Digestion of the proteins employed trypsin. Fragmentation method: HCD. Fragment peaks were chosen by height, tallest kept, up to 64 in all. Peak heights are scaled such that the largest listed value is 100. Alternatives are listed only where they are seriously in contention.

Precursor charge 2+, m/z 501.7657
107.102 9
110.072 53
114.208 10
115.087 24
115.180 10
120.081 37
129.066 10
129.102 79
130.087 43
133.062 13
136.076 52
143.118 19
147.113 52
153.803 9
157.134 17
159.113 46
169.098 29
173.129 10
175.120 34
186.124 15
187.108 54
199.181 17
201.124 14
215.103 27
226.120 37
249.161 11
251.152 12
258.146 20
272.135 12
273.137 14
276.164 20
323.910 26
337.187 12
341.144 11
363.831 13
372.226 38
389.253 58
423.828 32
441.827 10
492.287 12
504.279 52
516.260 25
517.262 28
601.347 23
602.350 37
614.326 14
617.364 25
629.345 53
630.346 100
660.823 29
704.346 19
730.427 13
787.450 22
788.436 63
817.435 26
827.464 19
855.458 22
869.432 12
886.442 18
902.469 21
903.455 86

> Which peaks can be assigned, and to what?
  175.120 y1 +R
  276.164 y2 +T
  389.253 y3 +L
  504.279 y4 +N[Deamidated]
  617.364 y5 +L
  788.436 y7 +GN
  903.455 y8 +D
  215.103 b2 +VD
  372.226 y3-NH3
  187.108 a2

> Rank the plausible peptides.
VDGNLN[Deamidated]LTR, 0.99

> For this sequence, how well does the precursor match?
Calculation gives m/z 501.7644, hence an error of +2.7 ppm.

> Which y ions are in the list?
y1, y2, y3, y4, y5, y7 and y8.